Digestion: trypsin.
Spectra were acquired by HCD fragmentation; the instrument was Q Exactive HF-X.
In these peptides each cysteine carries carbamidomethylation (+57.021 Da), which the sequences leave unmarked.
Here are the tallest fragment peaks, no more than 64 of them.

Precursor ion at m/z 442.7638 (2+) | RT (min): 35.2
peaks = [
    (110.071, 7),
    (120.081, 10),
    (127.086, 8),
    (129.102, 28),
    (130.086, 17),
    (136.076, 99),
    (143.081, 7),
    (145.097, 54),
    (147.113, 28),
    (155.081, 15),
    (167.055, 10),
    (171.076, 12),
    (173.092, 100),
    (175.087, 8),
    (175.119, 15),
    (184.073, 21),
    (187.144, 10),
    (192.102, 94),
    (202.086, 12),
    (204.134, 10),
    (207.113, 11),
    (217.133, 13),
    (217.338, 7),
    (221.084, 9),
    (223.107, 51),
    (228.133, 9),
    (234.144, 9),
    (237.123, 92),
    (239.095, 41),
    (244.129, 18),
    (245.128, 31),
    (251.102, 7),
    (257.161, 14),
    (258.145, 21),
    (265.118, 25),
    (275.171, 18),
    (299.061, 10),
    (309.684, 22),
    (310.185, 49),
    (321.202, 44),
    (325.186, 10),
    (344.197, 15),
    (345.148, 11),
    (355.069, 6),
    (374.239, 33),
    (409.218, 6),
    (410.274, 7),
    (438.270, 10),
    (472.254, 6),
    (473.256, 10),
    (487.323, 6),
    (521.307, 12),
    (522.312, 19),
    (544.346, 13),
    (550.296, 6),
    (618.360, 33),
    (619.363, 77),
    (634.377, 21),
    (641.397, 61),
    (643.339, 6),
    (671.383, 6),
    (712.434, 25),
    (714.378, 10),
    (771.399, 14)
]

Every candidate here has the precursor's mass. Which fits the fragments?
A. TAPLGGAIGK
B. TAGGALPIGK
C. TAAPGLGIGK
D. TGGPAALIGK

C = TAAPGLGIGK. b and y ions with a match: 4 for A, 4 for B, 10 for C and 2 for D.

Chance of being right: 0.99
Fragment annotation: y1-H2O = 129.102 | y1-NH3 = 130.086 | a2 = 145.097 | y1 = 147.113 | b2-H2O = 155.081 | b2 = 173.092 | y2 = 204.134 | GLG internal = 228.133 | b3 = 244.129 | y7 2+ = 321.202 | PGLG internal = 325.186 | y4 = 374.239 | PGLGI internal = 438.270 | y5 = 487.323 | y6 = 544.346 | b7-H2O = 550.296 | y7 = 641.397 | y8 = 712.434